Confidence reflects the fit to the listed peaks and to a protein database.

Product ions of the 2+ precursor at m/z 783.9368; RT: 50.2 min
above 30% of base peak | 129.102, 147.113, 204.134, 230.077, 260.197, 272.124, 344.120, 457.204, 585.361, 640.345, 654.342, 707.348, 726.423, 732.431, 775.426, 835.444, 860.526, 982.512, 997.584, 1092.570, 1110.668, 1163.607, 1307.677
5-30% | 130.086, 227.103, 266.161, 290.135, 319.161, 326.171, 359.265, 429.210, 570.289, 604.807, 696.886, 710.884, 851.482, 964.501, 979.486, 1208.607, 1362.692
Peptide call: DNNILHKFPEVIK
Chance of being right: 99%
Modifications: none
Monoisotopic mass: 1565.8566 Da
Matched intensity: 77%
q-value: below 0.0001
Measured neutral mass: 1565.859 Da
Stretches of unproven order: P9-E10
Fragment matches:
mz,ion
129.10,y1-H2O
130.09,y1-NH3
147.11,y1
227.10,internal PE
230.08,b2
260.20,y2
266.16,internal HK
326.17,internal PEV
344.12,b3
359.27,y3
429.21,a4
457.20,b4
570.29,b5
585.36,y5
604.81,b10++
654.34,b11++
707.35,b6
710.88,b12++
726.42,y12++
732.43,y6
775.43,precursor-NH3++
835.44,b7
860.53,y7
964.50,b8-H2O
982.51,b8
997.58,y8
1110.67,y9
1208.61,b10
1307.68,b11

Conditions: Species listed for the study: Sulfurospirillum multivorans and Sulfurospirillum cavolei NBRC 109482. Recorded for this sample: material: cells; extract: crude extract, short SDS gel cleanup. For digestion, trypsin was used. Instrument and fragmentation method: Orbitrap Fusion, HCD.